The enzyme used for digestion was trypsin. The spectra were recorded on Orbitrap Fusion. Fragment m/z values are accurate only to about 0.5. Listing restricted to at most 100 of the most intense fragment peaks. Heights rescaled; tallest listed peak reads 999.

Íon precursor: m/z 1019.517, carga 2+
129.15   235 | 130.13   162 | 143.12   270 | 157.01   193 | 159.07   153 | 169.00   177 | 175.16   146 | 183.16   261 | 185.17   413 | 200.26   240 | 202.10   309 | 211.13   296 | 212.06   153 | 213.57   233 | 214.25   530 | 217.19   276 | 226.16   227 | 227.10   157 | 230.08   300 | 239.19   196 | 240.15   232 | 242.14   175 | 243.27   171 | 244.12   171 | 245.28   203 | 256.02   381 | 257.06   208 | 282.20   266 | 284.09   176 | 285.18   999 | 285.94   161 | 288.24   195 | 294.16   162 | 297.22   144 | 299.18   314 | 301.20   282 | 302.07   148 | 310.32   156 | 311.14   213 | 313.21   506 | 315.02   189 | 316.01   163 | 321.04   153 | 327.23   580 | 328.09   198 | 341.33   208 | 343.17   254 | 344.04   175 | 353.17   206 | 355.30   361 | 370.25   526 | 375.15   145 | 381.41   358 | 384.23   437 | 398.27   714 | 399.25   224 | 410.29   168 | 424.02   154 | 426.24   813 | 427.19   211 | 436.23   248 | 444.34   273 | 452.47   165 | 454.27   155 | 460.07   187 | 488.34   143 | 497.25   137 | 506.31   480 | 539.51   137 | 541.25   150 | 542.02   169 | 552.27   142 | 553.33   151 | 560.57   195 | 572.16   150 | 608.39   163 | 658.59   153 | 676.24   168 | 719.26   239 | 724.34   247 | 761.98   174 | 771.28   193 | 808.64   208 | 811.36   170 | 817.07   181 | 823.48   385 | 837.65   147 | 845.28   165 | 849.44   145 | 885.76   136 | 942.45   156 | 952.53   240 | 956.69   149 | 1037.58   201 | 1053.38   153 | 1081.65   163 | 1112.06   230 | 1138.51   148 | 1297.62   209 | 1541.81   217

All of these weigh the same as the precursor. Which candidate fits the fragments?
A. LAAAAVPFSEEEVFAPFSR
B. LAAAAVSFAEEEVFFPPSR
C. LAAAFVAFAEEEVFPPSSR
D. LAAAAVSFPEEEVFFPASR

Answer: A
Matched b and y ions by option: 15 for A, 9 for B, 4 for C and 13 for D.

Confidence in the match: secure, 99%
Fragment assignments: 175.16 = y1 | 506.31 = y4 | 724.34 = y6 | 823.48 = y7 | 952.53 = y8 | 1081.65 = y9 | 1297.62 = y11 | 1541.81 = y13 | 185.17 = b2 | 256.02 = b3 | 327.23 = b4 | 398.27 = b5 | 497.25 = b6 | 244.12 = y2-H2O | 488.34 = y4-H2O | 370.25 = a5 | 399.25 = b5 13C